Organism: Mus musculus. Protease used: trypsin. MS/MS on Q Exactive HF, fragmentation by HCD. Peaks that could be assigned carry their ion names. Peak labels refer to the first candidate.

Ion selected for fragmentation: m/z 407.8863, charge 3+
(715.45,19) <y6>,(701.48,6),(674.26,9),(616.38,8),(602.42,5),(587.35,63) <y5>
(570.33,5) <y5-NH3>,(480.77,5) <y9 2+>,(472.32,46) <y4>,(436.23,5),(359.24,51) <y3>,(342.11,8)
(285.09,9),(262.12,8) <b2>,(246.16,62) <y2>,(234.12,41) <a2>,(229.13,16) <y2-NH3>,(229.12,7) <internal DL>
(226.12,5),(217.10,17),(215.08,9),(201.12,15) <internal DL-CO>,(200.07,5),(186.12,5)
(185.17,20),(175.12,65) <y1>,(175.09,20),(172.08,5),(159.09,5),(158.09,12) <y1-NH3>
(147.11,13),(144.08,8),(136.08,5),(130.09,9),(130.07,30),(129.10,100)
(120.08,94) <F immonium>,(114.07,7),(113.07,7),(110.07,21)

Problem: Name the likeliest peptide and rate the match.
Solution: NFGGMKDLIAR
Posterior probability: 0.99

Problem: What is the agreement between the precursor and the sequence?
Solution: The calculated m/z equals 407.8851; accordingly, the error equals +2.9 ppm.